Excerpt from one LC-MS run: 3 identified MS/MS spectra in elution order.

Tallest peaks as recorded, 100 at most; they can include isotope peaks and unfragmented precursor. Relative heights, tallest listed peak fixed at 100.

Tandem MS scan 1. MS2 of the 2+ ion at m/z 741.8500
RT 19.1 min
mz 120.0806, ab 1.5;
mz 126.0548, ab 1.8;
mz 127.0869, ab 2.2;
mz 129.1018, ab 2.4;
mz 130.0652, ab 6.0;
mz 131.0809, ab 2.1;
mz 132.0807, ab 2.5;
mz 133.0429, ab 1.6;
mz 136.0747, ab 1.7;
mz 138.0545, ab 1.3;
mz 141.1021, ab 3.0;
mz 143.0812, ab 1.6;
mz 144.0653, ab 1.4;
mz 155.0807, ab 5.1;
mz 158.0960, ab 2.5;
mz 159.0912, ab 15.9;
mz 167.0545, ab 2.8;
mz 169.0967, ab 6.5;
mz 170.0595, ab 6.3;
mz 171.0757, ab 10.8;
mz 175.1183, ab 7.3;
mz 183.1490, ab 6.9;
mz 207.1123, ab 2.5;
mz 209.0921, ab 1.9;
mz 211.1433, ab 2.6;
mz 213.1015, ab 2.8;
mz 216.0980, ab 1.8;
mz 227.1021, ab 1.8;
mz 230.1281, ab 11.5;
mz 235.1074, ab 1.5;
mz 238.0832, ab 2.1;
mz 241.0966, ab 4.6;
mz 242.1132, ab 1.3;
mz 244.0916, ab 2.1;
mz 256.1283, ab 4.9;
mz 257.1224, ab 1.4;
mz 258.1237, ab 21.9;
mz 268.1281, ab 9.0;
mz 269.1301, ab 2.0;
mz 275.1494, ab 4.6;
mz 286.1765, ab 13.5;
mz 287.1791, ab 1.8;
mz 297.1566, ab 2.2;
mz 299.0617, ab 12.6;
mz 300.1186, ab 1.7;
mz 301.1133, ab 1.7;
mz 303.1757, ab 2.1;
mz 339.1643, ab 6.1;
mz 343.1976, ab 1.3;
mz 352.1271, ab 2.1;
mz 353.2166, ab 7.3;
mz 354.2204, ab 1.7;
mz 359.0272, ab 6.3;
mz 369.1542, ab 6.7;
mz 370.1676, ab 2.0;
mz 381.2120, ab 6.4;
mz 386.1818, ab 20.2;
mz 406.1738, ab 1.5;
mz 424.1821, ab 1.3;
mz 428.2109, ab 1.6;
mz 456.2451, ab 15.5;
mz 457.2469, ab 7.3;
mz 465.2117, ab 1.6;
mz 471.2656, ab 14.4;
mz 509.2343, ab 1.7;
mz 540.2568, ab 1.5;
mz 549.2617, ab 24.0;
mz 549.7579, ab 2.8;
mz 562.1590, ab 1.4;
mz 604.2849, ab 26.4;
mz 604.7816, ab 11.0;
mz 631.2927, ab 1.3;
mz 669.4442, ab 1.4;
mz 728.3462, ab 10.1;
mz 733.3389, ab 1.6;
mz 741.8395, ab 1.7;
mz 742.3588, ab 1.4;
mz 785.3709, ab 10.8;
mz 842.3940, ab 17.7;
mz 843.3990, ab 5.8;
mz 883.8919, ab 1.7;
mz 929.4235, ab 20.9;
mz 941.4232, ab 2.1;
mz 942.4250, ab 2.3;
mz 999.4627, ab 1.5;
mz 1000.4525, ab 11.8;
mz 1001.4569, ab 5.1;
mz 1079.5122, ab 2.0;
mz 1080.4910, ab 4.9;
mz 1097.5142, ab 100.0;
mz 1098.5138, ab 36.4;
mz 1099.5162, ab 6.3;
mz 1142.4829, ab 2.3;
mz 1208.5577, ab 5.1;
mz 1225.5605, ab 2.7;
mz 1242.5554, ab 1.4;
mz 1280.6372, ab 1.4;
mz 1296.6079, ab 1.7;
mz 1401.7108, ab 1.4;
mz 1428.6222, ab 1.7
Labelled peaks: y11 (1097.5142); y11 isotope (1098.5138); y12-H2O++ (604.2849); y11++ (549.2617); b2 (258.1237); y9 (929.4235); b3 (386.1818); y8 (842.3940); Imm-W (159.0912); y4 (471.2656); y10 (1000.4525); a2 (230.1281); y12-H2O++ isotope (604.7816); y7 (785.3709); y6 (728.3462); y1 (175.1183); b3-NH3 (369.1542); int PA (169.0967); y11 2nd isotope (1099.5162); y8 isotope (843.3990); y10 isotope (1001.4569); int GP (155.0807); y12-NH3 (1208.5577); y11-NH3 (1080.4910); int PAS (256.1283); int PA-CO (141.1021); y12 (1225.5605); int GP-CO (127.0869); int AQP (297.1566); y2 (303.1757); int PASGG (370.1676); y11-H2O (1079.5122); int ASG (216.0980); y13 (1296.6079); Imm-C(cam) (133.0429); y9++ (465.2117); precursor-NH3++ (733.3389); y11-H2O++ (540.2568); y5 (631.2927)
Peptide candidates:
#1 WAQPASGGPC(cam)PAQR - 99%
PTMs: carbamidomethylation on C10; Elemental formula: C63H95N21O19S; Calculated mass: 1481.6834 Da; Matched intensity: 68%; Stretches of unproven order: P11-A12

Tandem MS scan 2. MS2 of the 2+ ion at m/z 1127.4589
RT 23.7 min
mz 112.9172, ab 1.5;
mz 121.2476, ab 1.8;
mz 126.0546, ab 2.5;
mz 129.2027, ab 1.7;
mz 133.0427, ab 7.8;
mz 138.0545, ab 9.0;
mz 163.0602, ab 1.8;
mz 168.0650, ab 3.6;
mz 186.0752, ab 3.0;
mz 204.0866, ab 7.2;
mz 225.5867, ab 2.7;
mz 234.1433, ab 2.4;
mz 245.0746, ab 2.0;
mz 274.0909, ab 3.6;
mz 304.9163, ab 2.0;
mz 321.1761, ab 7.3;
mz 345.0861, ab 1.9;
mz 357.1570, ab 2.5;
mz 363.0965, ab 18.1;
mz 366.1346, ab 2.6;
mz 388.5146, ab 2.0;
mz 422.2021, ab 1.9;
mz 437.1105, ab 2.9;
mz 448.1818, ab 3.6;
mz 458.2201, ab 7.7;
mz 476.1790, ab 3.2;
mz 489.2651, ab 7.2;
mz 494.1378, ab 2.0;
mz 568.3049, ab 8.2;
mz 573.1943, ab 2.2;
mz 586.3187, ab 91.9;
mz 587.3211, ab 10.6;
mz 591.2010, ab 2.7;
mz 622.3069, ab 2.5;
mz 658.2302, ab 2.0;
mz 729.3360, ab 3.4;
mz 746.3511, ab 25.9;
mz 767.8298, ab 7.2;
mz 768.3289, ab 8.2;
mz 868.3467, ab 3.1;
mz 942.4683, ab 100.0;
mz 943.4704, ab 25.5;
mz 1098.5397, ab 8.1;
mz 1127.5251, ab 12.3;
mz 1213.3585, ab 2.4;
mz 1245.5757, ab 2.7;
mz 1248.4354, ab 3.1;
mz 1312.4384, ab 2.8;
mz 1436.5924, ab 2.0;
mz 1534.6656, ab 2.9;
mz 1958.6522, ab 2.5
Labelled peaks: y9 (942.4683); y6 (586.3187); y7 (746.3511); y9 isotope (943.4704); b3 (363.0965); y6 isotope (587.3211); y14++ isotope (768.3289); y6-H2O (568.3049); y11 (1098.5397); a1 (133.0427); y3 (321.1761); y14++ (767.8298); y5 (489.2651); a4 (448.1818); b4 (476.1790); int C(cam)EM(ox) (437.1105); y14 (1534.6656); b11 (1312.4384); b5 (591.2010); y12 (1245.5757); int PVC(cam) (357.1570); y2 (234.1433); b10 (1213.3585); b5-H2O (573.1943); int C(cam)EM(ox)G (494.1378); int DE (245.0746); b3-H2O (345.0861)
Peptide candidates:
#1 C(cam)SDIDEC(cam)EM(ox)GVPVC(cam)PPASSK - 99%
PTMs: carbamidomethylation on C1, carbamidomethylation on C7, oxidation on M9 and carbamidomethylation on C14; Elemental formula: C89H144N24O36S4; Calculated mass: 2252.9058 Da; Matched intensity: 81%; Stretches of unproven order: C1-D3, C7-E8, P12-V13, P16-A17, S19-K20

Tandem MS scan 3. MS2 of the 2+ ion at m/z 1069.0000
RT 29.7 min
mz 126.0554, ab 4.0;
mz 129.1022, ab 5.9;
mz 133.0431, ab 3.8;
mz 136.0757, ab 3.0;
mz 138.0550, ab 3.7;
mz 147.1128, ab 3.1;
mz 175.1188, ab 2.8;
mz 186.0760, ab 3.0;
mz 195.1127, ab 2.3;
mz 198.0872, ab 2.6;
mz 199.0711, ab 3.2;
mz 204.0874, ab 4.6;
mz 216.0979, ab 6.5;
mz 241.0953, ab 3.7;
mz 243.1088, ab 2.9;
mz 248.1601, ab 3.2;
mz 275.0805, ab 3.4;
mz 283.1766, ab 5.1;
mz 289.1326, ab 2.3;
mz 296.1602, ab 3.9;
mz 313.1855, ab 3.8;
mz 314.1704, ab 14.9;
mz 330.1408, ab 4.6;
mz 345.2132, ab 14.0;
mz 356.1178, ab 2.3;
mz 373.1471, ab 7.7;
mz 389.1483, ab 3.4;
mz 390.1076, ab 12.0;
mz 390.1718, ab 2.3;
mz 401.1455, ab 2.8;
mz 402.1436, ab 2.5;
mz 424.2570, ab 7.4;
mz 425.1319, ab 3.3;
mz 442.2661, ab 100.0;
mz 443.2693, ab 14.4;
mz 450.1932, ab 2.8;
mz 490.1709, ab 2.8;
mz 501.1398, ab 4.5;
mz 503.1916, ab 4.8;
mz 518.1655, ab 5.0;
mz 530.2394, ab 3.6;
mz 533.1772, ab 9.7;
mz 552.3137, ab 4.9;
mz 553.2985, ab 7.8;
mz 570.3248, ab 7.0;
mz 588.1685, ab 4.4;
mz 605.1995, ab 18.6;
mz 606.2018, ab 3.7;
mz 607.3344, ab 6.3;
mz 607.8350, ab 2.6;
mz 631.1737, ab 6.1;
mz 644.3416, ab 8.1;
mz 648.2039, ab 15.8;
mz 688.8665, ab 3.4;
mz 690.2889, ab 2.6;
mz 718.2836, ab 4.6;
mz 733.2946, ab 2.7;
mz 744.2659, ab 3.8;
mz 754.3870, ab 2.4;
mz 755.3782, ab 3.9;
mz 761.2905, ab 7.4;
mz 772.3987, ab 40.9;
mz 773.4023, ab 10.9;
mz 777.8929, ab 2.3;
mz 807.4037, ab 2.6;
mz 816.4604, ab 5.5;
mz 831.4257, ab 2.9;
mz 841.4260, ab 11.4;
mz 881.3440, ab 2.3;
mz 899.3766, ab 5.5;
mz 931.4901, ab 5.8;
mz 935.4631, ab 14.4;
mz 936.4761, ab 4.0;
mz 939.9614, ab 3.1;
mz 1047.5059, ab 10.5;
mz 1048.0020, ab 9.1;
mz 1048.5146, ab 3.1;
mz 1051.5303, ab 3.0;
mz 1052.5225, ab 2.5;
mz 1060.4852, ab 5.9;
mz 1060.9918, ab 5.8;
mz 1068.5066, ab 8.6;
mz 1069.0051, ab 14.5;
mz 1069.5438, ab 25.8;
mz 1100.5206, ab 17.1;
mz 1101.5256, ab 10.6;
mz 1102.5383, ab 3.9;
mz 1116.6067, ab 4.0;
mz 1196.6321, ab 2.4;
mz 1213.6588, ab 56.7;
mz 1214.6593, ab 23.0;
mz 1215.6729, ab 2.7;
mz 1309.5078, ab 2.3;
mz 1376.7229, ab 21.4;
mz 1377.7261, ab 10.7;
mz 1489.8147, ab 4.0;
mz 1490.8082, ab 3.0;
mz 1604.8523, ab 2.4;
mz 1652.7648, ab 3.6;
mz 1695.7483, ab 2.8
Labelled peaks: y4 (442.2661); y11 (1213.6588); y11 isotope (1214.6593); y12 (1376.7229); b5 (648.2039); precursor++ (1069.0051); y4 isotope (443.2693); y3 (345.2132); int NC(cam)D (390.1076); y12 isotope (1377.7261); b4 (533.1772); int PGKDFV (644.3416); y5-NH3 (553.2985); b3 (373.1471); b6 (761.2905); y4-H2O (424.2570); y5 (570.3248); y11++ (607.3344); b5-NH3 (631.1737); precursor-NH3++ (1060.4852); y1-H2O (129.1022); precursor-NH3++ isotope (1060.9918); y8 (931.4901); y7 (816.4604); int PGK (283.1766); int QNC(cam)D (518.1655); y5-H2O (552.3137); int NC(cam)DI (503.1916); y13 (1489.8147); y10 (1116.6067); int PPT (296.1602); Imm-C(cam) (133.0431); b6-NH3 (744.2659); b2-H2O (241.0953); int C(cam)DI (389.1483); int NC(cam) (275.0805); y12++ (688.8665); y2 (248.1601); y1 (147.1128); y16++ (939.9614); y13 isotope (1490.8082); Imm-Y (136.0757); int QN (243.1088); b14 (1695.7483); y11 2nd isotope (1215.6729); a6 (733.2946); y11++ isotope (607.8350); y11-NH3 (1196.6321); b3-NH3 (356.1178); int PP (195.1127)
Peptide candidates:
#1 (carb)-SQNC(cam)DIYPGKDFVQPPTK - 99%
PTMs: carbamylation on the N-terminus and carbamidomethylation on C4; Elemental formula: C93H141N25O31S; Calculated mass: 2135.9946 Da; Matched intensity: 59%; Stretches of unproven order: S1-Q2, G9-K10, F12-V13

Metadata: In terms of species, the sample is from Homo sapiens. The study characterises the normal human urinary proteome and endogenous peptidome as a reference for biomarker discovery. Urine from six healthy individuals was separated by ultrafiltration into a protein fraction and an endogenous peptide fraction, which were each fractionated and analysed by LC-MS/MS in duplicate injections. The sample: material: urine; clinical group: healthy; extract: protein fraction (ultrafiltration retentate, digested); fraction: fraction 3-5; method: LC-MS/MS, Q Exactive. Fragmentation: HCD.